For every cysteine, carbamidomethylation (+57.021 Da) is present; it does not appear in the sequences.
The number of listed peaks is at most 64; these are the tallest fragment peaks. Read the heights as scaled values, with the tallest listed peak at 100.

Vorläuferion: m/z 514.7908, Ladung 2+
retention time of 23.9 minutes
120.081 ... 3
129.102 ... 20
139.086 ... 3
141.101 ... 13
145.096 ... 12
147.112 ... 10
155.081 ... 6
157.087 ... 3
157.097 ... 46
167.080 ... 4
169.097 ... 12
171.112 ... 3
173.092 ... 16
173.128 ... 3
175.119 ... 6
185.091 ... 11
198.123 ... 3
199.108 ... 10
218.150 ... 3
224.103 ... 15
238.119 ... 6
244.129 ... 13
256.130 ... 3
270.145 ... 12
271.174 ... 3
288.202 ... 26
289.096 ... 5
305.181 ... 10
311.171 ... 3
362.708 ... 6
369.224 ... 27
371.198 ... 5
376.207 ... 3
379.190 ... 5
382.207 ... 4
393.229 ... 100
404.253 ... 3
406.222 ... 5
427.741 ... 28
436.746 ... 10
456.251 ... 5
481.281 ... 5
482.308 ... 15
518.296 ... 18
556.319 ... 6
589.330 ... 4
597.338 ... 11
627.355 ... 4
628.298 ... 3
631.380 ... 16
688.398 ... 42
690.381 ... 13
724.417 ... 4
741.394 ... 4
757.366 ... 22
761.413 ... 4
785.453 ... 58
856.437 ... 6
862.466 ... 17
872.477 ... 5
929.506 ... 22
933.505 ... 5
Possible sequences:
* VGSPGINVSAK, near certain, 99%
Elemental formula: C44H77N13O15
Calculated monoisotopic mass: 1027.5662 Da
Cleavages seen: 10 of 10
Order not shown by the fragments: none
Interpreted peaks: y(1) at 147.112 | y(2) at 218.150 | y(3) at 305.181 | y(4) at 404.253 | y(5) at 518.296 | y(6) at 631.380 | y(7) at 688.398 | y(8) at 785.453 | y(8)++ at 393.229 | y(9) at 872.477 | y(9)++ at 436.746 | y(10) at 929.506 | b(2) at 157.097 | b(3) at 244.129 | y(9)-H2O++ at 427.741 | y(10)-H2O++ at 456.251 | b(2)-H2O at 139.086 | a(2) at 129.102 | PG internal at 155.081 | SP-H2O internal at 167.080 | GI internal at 171.112 | SP internal at 185.091 | PGIN internal at 382.207
Probable second peptide in the scan: TAVCDIPPR (2+), giving b(2) at 173.092 | y(1) at 175.119 | y(3) at 369.224 | y(4) at 482.308 | y(5) at 597.338 | y(6) at 757.366 | y(7) at 856.437

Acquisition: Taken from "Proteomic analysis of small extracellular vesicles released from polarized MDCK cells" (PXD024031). Organism(s): Canis lupus familiaris. Recorded for this sample: strain: MDCK; material: small extracellular vesicles (100,000 g pellet) from conditioned medium; medium: culture medium without fetal bovine serum. Proteins were cut into peptides with trypsin. The data come from Q Exactive.